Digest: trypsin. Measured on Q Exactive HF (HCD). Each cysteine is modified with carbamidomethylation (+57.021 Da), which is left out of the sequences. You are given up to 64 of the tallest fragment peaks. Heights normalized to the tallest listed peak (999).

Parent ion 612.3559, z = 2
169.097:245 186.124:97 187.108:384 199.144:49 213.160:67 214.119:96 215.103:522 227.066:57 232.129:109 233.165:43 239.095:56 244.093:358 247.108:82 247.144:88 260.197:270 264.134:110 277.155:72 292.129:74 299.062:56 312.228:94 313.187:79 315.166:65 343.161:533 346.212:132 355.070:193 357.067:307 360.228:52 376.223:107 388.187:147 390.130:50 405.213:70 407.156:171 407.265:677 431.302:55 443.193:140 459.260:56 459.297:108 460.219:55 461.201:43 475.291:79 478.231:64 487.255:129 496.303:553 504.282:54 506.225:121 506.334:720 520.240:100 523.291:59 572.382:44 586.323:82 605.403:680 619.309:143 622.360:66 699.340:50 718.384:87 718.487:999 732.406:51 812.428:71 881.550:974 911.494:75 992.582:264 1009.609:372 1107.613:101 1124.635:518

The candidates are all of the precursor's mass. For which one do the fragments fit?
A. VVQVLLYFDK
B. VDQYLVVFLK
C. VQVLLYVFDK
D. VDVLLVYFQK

The answer is VDQYLVVFLK, option B. A count of matched b and y ions gives 2 for A, 13 for B, 1 for C and 3 for D.

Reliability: 99%
Fragment annotation: 187.11 a2 | 199.14 int(VV) | 213.16 int(LV) | 215.10 b2 | 244.09 int(DQ) | 247.14 int(VF) | 260.20 y2 | 264.13 int(QY-CO) | 277.16 int(YL) | 292.13 int(QY) | 312.23 int(LVV) | 315.17 a3 | 343.16 b3 | 346.21 int(VVF) | 360.23 int(VFL) | 376.22 int(YLV) | 405.21 int(QYL) | 407.16 int(DQY) | 407.27 y3 | 459.30 int(LVVF) | 475.29 int(YLVV) | 478.23 a4 | 504.28 int(QYLV) | 506.23 b4 | 506.33 y4 | 520.24 int(DQYL) | 605.40 y5 | 619.31 b5 | 718.38 b6 | 718.49 y6 | 881.55 y7 | 992.58 y8-NH3 | 1009.61 y8 | 1107.61 y9-NH3 | 1124.64 y9